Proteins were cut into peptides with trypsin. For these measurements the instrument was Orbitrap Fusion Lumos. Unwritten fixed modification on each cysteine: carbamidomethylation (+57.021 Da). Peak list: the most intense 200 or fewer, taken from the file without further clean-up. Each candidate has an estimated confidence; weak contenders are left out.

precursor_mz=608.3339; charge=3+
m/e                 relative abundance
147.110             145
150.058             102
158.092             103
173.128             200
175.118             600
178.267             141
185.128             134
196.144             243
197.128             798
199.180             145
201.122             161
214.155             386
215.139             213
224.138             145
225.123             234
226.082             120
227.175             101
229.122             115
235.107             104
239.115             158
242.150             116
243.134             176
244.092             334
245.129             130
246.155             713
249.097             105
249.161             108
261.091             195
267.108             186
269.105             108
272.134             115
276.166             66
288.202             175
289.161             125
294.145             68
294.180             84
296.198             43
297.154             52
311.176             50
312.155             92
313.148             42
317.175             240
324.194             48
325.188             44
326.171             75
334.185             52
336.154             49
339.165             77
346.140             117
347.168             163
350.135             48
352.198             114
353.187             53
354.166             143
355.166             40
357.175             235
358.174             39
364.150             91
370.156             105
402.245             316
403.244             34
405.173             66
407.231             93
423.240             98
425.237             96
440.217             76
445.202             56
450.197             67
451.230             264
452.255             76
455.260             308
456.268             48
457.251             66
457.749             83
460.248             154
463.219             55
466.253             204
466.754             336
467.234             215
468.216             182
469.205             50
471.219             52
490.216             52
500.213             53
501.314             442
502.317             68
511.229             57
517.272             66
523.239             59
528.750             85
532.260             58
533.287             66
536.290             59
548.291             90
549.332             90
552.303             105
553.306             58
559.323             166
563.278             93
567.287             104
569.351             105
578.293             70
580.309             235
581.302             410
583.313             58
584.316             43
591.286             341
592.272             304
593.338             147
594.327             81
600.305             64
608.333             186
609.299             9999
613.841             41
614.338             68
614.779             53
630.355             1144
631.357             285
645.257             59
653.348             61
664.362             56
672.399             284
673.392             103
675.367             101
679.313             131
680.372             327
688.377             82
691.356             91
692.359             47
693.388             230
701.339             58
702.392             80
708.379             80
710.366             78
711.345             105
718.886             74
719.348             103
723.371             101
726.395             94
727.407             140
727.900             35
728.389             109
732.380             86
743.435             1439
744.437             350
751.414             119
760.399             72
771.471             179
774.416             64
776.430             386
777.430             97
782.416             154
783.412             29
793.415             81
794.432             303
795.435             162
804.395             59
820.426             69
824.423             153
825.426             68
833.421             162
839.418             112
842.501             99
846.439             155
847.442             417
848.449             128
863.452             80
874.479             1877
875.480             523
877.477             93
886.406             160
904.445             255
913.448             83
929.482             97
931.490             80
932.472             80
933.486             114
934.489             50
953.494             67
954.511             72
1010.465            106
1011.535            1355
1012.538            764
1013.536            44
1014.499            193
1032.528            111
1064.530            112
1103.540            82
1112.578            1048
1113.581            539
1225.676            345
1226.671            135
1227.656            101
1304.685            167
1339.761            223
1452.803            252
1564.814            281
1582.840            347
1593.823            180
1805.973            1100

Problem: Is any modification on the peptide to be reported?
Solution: No.

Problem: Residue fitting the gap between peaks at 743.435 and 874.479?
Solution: Subtraction gives 131.044, which matches the residue mass of methionine (M) (131.040).

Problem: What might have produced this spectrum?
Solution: QLENLLTHMIEVINR - almost certain

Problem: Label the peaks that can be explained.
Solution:
* 175.118 = y1
* 289.161 = y2
* 402.245 = y3
* 501.314 = y4
* 630.355 = y5
* 743.435 = y6
* 874.479 = y7
* 1011.535 = y8
* 1112.578 = y9
* 1225.676 = y10
* 1452.803 = y12
* 242.150 = b2
* 158.092 = y1-NH3
* 272.134 = y2-NH3
* 1564.814 = y13-NH3
* 782.416 = y13-H2O++
* 224.138 = b2-H2O
* 225.123 = b2-NH3
* 354.166 = b3-NH3
* 580.309 = b5-H2O
* 693.388 = b6-H2O
* 794.432 = b7-H2O
* 931.490 = b8-H2O
* 932.472 = b8-NH3
* 466.253 = b8-H2O++
* 532.260 = b9-NH3++
* 214.155 = a2
* 608.333 = precursor+++
* 197.128 = int. LT-H2O
* 199.180 = int. LL-CO
* 215.139 = int. LT
* 226.082 = int. EN-H2O
* 227.175 = int. LL
* 239.115 = int. TH
* 243.134 = int. LE
* 244.092 = int. EN
* 245.129 = int. MI
* 269.105 = int. HM
* 334.185 = int. LTH-H2O
* 339.165 = int. LEN-H2O
* 352.198 = int. LTH
* 357.175 = int. LEN
* 370.156 = int. THM
* 511.229 = int. HMIE
* 502.317 = y4 13C
* 631.357 = y5 13C
* 744.437 = y6 13C
* 795.435 = b7-H2O 13C
* 875.480 = y7 13C
* 1012.538 = y8 13C
* 1013.536 = y8 13C2
* 1113.581 = y9 13C
* 1226.671 = y10 13C

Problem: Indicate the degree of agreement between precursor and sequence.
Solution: m/z calculated: 608.3330. Resulting error: +1.5 ppm.

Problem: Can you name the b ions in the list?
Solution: b2.

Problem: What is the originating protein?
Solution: Uncharacterized protein (g.31530, A0A1B6GWY4, Cuerna arida), residues 225 to 239.